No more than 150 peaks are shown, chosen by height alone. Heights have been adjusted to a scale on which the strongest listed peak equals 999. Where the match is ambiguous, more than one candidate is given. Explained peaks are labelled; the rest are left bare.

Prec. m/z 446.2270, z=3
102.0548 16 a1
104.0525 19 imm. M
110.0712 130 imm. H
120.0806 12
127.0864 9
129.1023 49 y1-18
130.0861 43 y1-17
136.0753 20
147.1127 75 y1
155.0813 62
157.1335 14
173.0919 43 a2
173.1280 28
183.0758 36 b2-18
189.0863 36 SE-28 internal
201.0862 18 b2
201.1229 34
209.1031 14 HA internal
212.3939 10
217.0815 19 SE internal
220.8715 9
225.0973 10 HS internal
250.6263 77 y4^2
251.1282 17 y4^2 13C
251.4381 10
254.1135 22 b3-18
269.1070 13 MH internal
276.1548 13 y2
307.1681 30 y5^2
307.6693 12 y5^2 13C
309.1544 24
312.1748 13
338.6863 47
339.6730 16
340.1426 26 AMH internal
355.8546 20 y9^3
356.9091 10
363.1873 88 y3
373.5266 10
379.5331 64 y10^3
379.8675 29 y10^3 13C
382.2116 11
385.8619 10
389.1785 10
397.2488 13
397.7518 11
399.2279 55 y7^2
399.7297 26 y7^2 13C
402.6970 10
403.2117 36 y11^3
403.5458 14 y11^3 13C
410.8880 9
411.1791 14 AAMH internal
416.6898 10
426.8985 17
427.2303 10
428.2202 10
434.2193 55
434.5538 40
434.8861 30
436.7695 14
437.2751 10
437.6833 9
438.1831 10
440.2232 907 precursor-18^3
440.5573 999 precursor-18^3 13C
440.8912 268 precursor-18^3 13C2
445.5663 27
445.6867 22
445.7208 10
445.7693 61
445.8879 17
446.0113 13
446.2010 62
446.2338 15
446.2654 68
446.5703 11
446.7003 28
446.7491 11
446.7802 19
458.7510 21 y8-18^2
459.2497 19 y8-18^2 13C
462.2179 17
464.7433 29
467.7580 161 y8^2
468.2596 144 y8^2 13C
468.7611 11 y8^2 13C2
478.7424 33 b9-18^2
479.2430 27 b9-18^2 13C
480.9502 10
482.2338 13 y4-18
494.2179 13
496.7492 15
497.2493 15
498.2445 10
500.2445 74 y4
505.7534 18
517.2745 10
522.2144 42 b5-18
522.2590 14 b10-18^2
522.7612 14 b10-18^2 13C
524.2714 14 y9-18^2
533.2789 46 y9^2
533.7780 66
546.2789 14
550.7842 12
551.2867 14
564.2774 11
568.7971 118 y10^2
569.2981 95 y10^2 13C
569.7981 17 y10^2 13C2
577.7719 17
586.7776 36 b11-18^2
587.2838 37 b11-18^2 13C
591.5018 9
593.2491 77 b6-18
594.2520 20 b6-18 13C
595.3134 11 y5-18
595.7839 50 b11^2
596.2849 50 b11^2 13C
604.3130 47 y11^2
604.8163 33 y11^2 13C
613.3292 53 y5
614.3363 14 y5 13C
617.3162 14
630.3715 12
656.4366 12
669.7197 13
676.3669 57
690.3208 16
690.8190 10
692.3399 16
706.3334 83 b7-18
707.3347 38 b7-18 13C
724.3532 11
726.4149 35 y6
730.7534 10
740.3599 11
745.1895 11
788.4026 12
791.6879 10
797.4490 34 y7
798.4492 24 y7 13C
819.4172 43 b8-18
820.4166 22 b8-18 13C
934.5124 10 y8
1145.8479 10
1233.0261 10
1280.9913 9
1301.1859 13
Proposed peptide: EAAMHALLHSEK, probability 0.99
Modifications: none | Elemental formula: C57H93N17O18S | Precursor mass error: -1.0 ppm | Matched intensity: 76% | Backbone bonds with an ion: 11 of 11 | Precursor neutral mass: 1335.659 Da

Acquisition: Sample conditions: run type: standard. The technique used to fragment the peptides was HCD. The peptides are synthetic standards.